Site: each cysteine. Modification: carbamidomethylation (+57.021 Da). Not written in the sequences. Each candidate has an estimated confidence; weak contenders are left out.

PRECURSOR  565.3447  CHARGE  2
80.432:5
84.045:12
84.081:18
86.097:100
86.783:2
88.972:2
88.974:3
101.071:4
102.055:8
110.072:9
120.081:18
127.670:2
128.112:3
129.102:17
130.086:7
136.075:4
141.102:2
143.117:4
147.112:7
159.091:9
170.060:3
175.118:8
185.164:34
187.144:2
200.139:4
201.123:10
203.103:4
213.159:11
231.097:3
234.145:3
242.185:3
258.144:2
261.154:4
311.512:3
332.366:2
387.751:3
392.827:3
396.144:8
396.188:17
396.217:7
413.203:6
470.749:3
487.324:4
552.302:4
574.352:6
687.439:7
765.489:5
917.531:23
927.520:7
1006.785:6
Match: VLTELSILNK (very strong)
Molecular formula: C51H92N12O16 | Calculated mass: 1128.6754 Da | Mass error: -0.5 ppm | Share of listed intensity explained: 62% | Bond coverage: 6 of 9 | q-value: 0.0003 | Protein match: MAGUK homolog (A0A3Q0KLW0) | Species: Schistosoma mansoni | Precursor neutral mass: 1128.675 Da | Order not fixed by the main ion series: V1-L2, T3-E4
Marked peaks:
- 147.11: y1
- 261.15: y2
- 487.32: y4
- 574.35: y5
- 687.44: y6
- 917.53: y8
- 213.16: b2
- 129.10: y1-H2O
- 130.09: y1-NH3
- 185.16: a2
- 201.12: internal LS
- 203.10: internal TE-CO
- 231.10: internal TE
- 84.05: E-H2O immonium
- 84.08: K-NH3 immonium
- 86.10: L/I immonium
- 102.06: E immonium

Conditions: Material from Schistosoma mansoni was analysed. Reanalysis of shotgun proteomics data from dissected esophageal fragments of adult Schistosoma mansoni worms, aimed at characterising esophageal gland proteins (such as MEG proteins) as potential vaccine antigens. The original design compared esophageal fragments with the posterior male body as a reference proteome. Conditions of this sample: material: esophageal fragment of adult worm; time: adult, 45 days after mouse infection. Cleavage enzyme: trypsin. MS instrument: Q Exactive HF.